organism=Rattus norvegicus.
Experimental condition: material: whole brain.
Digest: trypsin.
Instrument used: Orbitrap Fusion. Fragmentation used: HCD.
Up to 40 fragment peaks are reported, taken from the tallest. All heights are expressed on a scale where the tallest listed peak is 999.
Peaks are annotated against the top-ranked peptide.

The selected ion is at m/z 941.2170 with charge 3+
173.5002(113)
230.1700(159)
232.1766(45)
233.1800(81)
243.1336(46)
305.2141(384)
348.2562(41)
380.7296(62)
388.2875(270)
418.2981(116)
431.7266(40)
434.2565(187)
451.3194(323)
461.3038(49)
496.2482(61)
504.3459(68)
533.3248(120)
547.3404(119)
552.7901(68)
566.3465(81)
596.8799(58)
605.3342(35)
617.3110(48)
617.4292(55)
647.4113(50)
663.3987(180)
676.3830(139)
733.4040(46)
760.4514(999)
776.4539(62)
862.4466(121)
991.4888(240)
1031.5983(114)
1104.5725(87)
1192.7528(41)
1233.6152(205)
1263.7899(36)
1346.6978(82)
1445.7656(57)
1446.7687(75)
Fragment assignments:
mz,ion
451.3194,y1 +K(+304.21)
566.3465,y2 +D
663.3987,y3 +P
760.4514,y4 +P
380.7296,y4++
1192.7528,y5 +K(+304.21)
596.8799,y5++
1263.7899,y6 +A
434.2565,b1 +(+304.21)-E
547.3404,b2 +I
676.3830,b3 +E
733.4040,b4 +G
862.4466,b5 +E
991.4888,b6 +E
1104.5725,b7 +I
1233.6152,b8 +E
1346.6978,b9 +I
1445.7656,b10 +V
1031.5983,b13++ +LAK(+304.21)
243.1336,internal IE
504.3459,internal AK(+304.21)
617.4292,internal LAK(+304.21)
305.2141,tag ion
1446.7687,b10 isotope
What it could be:
- (+304.21)-EIEGEEIEIVLAK(+304.21)PPDK(+304.21) (99%)
PTMs: a TMTpro tag on the N-terminus, a TMTpro tag on K13 and a TMTpro tag on K17
Chemical formula: C109[13C]21H216N22[15N]6O39
Monoisotopic mass: 2820.6306 Da
Matched intensity: 74%
Bonds covered: 16 of 16
Residues the ladder does not order: none